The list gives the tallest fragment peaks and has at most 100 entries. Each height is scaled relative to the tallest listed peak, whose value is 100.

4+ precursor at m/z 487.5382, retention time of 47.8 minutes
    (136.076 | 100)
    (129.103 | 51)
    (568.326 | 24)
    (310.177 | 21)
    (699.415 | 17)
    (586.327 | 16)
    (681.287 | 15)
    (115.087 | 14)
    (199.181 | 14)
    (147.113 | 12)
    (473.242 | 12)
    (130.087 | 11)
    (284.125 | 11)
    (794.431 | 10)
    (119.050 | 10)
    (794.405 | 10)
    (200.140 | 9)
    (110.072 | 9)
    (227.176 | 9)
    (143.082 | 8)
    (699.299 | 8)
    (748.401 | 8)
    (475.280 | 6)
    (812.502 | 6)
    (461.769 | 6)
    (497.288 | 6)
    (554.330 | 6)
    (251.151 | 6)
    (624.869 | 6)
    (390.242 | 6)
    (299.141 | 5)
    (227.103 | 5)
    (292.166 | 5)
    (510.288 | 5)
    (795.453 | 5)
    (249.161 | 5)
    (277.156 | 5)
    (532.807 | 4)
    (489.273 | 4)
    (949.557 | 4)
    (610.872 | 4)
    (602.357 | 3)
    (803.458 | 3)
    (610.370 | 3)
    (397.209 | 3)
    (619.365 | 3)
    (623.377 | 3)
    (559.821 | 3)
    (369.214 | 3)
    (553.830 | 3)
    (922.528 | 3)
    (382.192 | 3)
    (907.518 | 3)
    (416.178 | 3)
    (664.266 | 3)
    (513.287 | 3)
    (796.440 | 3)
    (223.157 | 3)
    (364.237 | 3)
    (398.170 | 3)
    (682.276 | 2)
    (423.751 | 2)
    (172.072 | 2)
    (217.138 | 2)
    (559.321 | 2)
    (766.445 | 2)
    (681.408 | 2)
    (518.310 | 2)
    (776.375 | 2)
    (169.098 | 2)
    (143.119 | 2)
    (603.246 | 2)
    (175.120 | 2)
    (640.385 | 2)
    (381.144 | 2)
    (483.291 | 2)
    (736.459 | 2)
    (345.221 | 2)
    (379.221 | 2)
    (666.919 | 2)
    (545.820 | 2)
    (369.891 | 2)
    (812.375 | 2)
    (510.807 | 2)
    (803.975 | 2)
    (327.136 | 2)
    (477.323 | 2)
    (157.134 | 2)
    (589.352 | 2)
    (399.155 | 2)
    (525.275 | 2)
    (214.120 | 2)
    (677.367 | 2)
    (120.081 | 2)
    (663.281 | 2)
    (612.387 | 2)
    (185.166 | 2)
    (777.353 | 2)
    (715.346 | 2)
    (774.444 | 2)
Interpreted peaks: 147.113 -> y1 +K; 310.177 -> y2 +Y; 473.242 -> y3 +Y; 586.327 -> y4 +L; 699.415 -> y5 +L; 812.502 -> y6 +I; 949.557 -> y7 +H; 475.280 -> y7++; 803.458 -> y13++; 602.357 -> y15+++ +AK; 143.082 -> b2 +AA; 214.120 -> b3 +A; 513.287 -> b6 +KGN; 568.326 -> b11++; 379.221 -> b11+++; 624.869 -> b12++ +I; 681.408 -> b13++ +L; 129.103 -> y1-H2O; 130.087 -> y1-NH3; 292.166 -> y2-H2O; 766.445 -> y12-NH3++; 736.459 -> b8-H2O; 559.321 -> b11-H2O++; 559.821 -> b11-NH3++; 115.087 -> a2; 172.072 -> internal-GN; 199.181 -> internal-IL-CO; 200.140 -> internal-AK; 223.157 -> internal-IH-CO; 227.176 -> internal-IL; 249.161 -> internal-LY-CO; 251.151 -> internal-IH; 277.156 -> internal-LY; 299.141 -> internal-YY-CO; 327.136 -> internal-YY; 364.237 -> internal-IHI; 382.192 -> internal-MIH; 390.242 -> internal-LLY; 477.323 -> internal-IHIL; 510.288 -> internal-KMIH; 110.072 -> H immonium; 136.076 -> Y immonium
Potential peptides: {"AAAKGNLKMIHILLYYK": 0.99}
Monoisotopic mass: 1946.1176 Da; Precursor mass error: +3.1 ppm; Cleavages seen: 11 of 16; Source protein: 26S proteasome non-ATPase regulatory subunit 10 (PSMD10, O75832); Species: Homo sapiens; Precursor neutral mass: 1946.124 Da; Residues the ladder does not order: G5-N6, L7-I10

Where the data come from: Material from Homo sapiens was analysed. Enzyme used for proteolysis: trypsin. MS/MS fragmentation: HCD.